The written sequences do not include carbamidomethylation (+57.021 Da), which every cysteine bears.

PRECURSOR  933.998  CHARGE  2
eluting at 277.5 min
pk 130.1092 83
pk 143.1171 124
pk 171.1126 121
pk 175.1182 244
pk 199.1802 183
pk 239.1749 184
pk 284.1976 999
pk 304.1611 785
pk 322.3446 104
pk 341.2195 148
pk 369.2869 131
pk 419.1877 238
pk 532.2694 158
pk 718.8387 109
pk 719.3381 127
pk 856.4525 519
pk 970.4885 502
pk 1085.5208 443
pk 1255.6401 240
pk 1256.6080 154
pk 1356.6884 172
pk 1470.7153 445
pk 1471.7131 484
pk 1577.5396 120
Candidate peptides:
#1 IGIIGGTGLDNPNILDER	0.99
Chemical formula: C80H135N23O28
Explained intensity: 82%
Cleavages seen: 12 of 17
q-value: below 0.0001
Order not fixed by the main ion series: I1-G2, G8-L9, P12-I14
Peak assignments:
pk 130.1092 83 [?]
pk 143.1171 124 [a2]
pk 171.1126 121 [b2]
pk 175.1182 244 [y1]
pk 199.1802 183 [?]
pk 239.1749 184 [?]
pk 284.1976 999 [b3]
pk 304.1611 785 [y2]
pk 322.3446 104 [?]
pk 341.2195 148 [internal-NIL]
pk 369.2869 131 [?]
pk 419.1877 238 [y3]
pk 532.2694 158 [y4]
pk 718.8387 109 [?]
pk 719.3381 127 [?]
pk 856.4525 519 [y7]
pk 970.4885 502 [y8]
pk 1085.5208 443 [y9]
pk 1255.6401 240 [y11]
pk 1256.6080 154 [?]
pk 1356.6884 172 [y12]
pk 1470.7153 445 [y14]
pk 1471.7131 484 [y14 13C]
pk 1577.5396 120 [?]

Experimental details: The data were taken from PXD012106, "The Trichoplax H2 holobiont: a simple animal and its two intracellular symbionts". The origin of the sample is Trichoplax sp. H2. Conditions of this sample: material: whole animals. Proteins were subjected to digestion with trypsin. Mass spectrometer Q Exactive, fragmentation HCD.